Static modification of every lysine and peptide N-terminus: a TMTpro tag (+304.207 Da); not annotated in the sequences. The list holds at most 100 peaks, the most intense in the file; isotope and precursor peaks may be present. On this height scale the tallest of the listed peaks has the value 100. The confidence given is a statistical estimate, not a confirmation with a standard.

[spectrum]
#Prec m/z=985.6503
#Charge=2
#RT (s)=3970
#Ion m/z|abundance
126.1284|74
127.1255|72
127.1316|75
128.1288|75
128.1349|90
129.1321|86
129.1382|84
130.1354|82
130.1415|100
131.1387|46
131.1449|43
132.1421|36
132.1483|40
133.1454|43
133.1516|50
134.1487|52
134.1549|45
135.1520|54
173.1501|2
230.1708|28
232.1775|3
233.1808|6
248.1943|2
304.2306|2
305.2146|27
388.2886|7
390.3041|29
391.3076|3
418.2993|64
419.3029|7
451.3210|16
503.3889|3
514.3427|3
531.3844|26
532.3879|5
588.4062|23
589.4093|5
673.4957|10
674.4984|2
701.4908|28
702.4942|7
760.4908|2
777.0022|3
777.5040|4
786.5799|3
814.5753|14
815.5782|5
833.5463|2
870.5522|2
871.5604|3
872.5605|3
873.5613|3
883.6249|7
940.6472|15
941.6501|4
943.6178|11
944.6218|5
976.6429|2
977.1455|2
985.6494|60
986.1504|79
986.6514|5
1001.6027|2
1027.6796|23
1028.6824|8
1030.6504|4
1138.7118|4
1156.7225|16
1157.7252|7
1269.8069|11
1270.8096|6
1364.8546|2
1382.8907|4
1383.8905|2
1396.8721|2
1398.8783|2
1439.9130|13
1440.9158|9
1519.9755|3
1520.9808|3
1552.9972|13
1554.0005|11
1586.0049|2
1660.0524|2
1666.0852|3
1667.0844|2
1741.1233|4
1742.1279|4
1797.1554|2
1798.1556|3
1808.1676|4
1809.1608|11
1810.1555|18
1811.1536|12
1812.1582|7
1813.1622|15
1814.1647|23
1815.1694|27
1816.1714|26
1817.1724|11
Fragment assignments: 126.1284 is reporter ion; 127.1255 is reporter ion; 127.1316 is reporter ion; 128.1288 is reporter ion; 128.1349 is reporter ion; 129.1321 is reporter ion; 129.1382 is reporter ion; 130.1354 is reporter ion; 130.1415 is reporter ion; 131.1387 is reporter ion; 131.1449 is reporter ion; 132.1421 is reporter ion; 132.1483 is reporter ion; 133.1454 is reporter ion; 133.1516 is reporter ion; 134.1487 is reporter ion; 134.1549 is reporter ion; 135.1520 is reporter ion; 305.2146 is intact tag; 390.3041 is a1; 391.3076 is a1 M+1; 418.2993 is b1; 419.3029 is b1 M+1; 451.3210 is y1; 503.3889 is a2; 531.3844 is b2; 532.3879 is b2 M+1; 588.4062 is b3; 589.4093 is b3 M+1; 673.4957 is a4; 674.4984 is a4 M+1; 701.4908 is b4; 702.4942 is b4 M+1; 760.4908 is b9(2+); 777.0022 is y9(2+); 777.5040 is y9(2+) M+1; 786.5799 is a5; 814.5753 is b5; 815.5782 is b5 M+1; 883.6249 is y2; 940.6472 is y3; 941.6501 is y3 M+1; 943.6178 is b6; 944.6218 is b6 M+1; 976.6429 is parent-H2O(2+); 977.1455 is parent-H2O(2+) M+1; 985.6494 is parent(2+); 986.1504 is parent(2+) M+1; 986.6514 is parent(2+) M+2; 1027.6796 is y4; 1028.6824 is y4 M+1; 1030.6504 is b7; 1138.7118 is y5-H2O; 1156.7225 is y5; 1157.7252 is y5 M+1; 1269.8069 is y6; 1270.8096 is y6 M+1; 1382.8907 is y7; 1383.8905 is y7 M+1; 1439.9130 is y8; 1440.9158 is y8 M+1; 1519.9755 is b9; 1520.9808 is b9 M+1; 1552.9972 is y9; 1554.0005 is y9 M+1
Top hit: ILGLIESGKK, probability 0.99
Mods: only the fixed ones
Chemical formula: C72[13C]21H163N15[15N]6O23
Calculated mass: 1969.2757 Da
Mass error: +5.2 ppm
Intensity explained: 88%
Cleavages seen: 9 of 9
Source protein: Aldehyde dehydrogenase, cytosolic 1 (Aldh1a7, O35945)
Protein positions: 354-363
Taxon: Mus musculus
Precursor neutral mass: 1969.286 Da
Order taken from the database: none

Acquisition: Sampled organism(s): Mus musculus. Sample conditions: run type: fraction series; material: liver; fraction: 22. Protease for the digest: trypsin. Mass spectrometer: Orbitrap Exploris 480. Fragmentation method: HCD.